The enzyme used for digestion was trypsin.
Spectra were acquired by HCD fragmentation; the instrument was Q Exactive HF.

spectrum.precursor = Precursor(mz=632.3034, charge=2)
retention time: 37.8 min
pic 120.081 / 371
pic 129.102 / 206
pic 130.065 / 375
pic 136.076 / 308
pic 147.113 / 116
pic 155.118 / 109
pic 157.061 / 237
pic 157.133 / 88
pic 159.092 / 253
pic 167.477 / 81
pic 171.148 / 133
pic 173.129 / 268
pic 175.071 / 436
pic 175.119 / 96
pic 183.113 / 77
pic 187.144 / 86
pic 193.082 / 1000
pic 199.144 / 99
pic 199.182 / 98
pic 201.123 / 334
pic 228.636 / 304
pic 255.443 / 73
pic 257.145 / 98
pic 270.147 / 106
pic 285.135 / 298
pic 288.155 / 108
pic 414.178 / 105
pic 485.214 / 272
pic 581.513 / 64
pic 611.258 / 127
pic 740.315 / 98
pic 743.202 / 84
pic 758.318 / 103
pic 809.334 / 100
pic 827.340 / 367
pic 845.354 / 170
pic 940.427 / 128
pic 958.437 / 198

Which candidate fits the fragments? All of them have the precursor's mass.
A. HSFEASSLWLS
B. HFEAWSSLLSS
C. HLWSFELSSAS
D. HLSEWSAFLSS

Which one? B, HFEAWSSLLSS. Ion matches (b and y): 0 for A, 7 for B, 0 for C and 2 for D.

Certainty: 99%
Annotation:
imm. F 120.081
imm. W 159.092
internal SL-CO 173.129
y2-H2O 175.071
internal SL-H2O 183.113
y2 193.082
internal SL 201.123
b2 285.135
y3-H2O 288.155
b3 414.178
b4 485.214
b6-H2O 740.315
b6 758.318
b7-H2O 827.340
b7 845.354
b8-H2O 940.427
b8 958.437